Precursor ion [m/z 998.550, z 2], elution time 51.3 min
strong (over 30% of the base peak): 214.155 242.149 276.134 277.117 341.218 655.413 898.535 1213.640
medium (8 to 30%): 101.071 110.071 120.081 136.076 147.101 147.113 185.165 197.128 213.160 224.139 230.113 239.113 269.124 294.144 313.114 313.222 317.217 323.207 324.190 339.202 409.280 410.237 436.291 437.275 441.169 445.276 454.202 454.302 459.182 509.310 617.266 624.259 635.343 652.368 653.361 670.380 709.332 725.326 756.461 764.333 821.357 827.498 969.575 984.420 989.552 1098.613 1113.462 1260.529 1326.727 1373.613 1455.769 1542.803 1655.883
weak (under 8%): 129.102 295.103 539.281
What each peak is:
y1+ 147.113
y3+ 317.217
y4+ 445.276
y6+ 655.413
y7+ 756.461
y8+ 827.498
y9+ 898.535
y10+ 969.575
y11+ 1098.613
y12+ 1213.640
y13+ 1326.727
y14+ 1455.769
y15+ 1542.803
y16+ 1655.883
b2+ 242.149
b3+ 341.218
b4+ 454.302
b6+ 670.380
y1-H2O+ 129.102
b2-H2O+ 224.139
b3-H2O+ 323.207
b3-NH3+ 324.190
b4-H2O+ 436.291
b4-NH3+ 437.275
b6-H2O+ 652.368
a1+ 101.071
a2+ 214.155
a3+ 313.222
precursor-H2O++ 989.552
internal LV-CO 185.165
internal LV 213.160
internal PLQ 339.202
internal PLQA 410.237
internal PLQAV 509.310
Rank 1: QLVISEIDEAAATPLQAVK - firm
PTMs: none; Source protein: Coatomer subunit epsilon-1 (At1g30630, Q9SA78); Protein positions: 57-75; Species: Arabidopsis thaliana

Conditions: The analysed material came from Arabidopsis thaliana. Conditions of this sample: material: anthers; time: flower stage 12-15; genotype: QQS overexpression (35S:QQS-GFP); extract: anti-GFP immunoprecipitation. Digestion: trypsin. Peptides were fragmented with HCD and the spectra were recorded on LTQ.